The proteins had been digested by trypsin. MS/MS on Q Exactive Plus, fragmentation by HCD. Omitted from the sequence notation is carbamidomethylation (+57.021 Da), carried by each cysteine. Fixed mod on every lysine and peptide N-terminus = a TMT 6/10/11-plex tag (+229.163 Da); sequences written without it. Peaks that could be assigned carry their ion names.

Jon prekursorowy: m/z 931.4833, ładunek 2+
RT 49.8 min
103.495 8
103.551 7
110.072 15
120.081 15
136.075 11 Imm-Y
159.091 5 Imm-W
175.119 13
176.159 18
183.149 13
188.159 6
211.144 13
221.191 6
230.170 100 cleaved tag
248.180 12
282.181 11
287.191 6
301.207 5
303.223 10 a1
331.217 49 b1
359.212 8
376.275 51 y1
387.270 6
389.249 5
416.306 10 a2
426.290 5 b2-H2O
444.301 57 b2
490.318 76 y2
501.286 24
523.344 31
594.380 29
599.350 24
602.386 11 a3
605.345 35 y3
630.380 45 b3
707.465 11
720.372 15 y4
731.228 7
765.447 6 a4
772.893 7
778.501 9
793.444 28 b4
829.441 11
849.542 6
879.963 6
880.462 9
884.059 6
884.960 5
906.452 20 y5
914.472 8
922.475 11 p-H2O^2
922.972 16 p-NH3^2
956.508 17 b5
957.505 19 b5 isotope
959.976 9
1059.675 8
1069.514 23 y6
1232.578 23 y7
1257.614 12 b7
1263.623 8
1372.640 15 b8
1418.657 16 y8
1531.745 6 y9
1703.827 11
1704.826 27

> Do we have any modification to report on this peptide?
No, there is none to report.

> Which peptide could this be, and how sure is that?
TLWYYWDDNK
Reliability: very high
Not ruled out: none in contention

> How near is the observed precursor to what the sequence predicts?
Error +3.7 ppm vs. calculated m/z 931.4799.

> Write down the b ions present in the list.
b1, b2, b3, b4, b5, b7 and b8.

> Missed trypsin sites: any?
None.

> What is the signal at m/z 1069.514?
mz=1069.514; ion=y6; description=the last 6 residues (YWDDNK), charge 1+